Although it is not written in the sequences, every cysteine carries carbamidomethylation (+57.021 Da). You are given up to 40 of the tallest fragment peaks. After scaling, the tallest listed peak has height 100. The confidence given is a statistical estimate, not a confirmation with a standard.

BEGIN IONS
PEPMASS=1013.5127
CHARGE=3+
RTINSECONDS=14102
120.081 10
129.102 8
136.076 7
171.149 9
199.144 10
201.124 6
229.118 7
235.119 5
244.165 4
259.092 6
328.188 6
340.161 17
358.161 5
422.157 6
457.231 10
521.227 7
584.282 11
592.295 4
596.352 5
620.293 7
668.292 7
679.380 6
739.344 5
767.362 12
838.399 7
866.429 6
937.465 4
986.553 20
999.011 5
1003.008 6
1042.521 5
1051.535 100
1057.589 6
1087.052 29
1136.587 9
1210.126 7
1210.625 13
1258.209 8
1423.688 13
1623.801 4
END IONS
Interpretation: VVEEYFVAPPGNISLPKLDEQEPFPHS, good
Chemical formula: C141H208N32O43 | Monoisotopic mass: 3037.5073 Da | Precursor error: +2.9 ppm | Share of listed intensity explained: 81% | Neutral mass: 3037.516 Da | Residues the ladder does not order: P10-I13, S14-L15, P16-E22, P23-F24, P25-S27
Identified fragments:
- y3, 340.161
- y5, 584.282
- y12, 1423.688
- y14, 1623.801
- y18++, 1003.008
- y19++, 1051.535
- y20++, 1087.052
- y21++, 1136.587
- y22++, 1210.126
- b2, 199.144
- b3, 328.188
- b4, 457.231
- b5, 620.293
- b6, 767.362
- b7, 866.429
- b8, 937.465
- y19-H2O++, 1042.521
- a2, 171.149
- a5, 592.295
- int. IS, 201.124
- int. VE, 229.118
- int. PH, 235.119
- int. EE, 259.092
- int. VEE, 358.161
- int. EEY, 422.157
- int. VEEY, 521.227
- immonium F, 120.081
- immonium Y, 136.076
- y22++ M+1, 1210.625

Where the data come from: The sample under study is from Homo sapiens. Recorded for this sample: strain: HCC1937; material: cells; extract: HLA class I bound peptides (immunoprecipitation); method: Q Exactive. Fragmentation used: HCD.